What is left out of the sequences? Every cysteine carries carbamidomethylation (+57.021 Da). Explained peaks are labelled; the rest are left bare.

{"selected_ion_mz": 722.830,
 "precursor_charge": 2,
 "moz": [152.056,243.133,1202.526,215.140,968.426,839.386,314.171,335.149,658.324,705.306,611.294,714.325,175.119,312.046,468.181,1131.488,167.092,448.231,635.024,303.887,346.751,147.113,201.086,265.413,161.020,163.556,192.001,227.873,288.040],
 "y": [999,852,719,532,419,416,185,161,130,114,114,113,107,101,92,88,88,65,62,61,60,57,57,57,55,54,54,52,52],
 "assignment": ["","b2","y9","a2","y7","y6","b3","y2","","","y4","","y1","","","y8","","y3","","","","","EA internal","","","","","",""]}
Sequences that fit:
- LEAYENNYICR	0.99
PTMs: only the fixed ones | Molecular formula: C62H93N17O21S | Intensity explained: 63% | Backbone bonds with an ion: 8 of 10 | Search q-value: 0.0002 | Source protein: Phosphoenolpyruvate carboxykinase [GTP] (pck-2, O02286) | Position in protein: 99-109 | Taxon: Caenorhabditis elegans

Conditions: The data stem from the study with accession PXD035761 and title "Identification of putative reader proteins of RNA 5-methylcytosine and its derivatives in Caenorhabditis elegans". Organism(s): Caenorhabditis elegans. RNA pulldown study to find proteins that read 5-methylcytosine (m5C) and its oxidised derivatives (hm5C, hm5Cm, f5C) in C. elegans. Biotinylated RNA baits carrying modified cytosines in single-strand, double-strand and loop contexts were incubated with whole-worm lysates from gravid adults, with beads-only and unmodified-C baits as controls, in biological triplicate. Conditions of this sample: material: whole worm lysate, RNA bait pulldown; time: gravid adult; medium: NGM plates with E. coli HB101. Protein digestion was performed with trypsin. What were the spectra measured on? Q Exactive. Where isotope peaks gave a fragment's charge, it was converted to its singly charged m/z.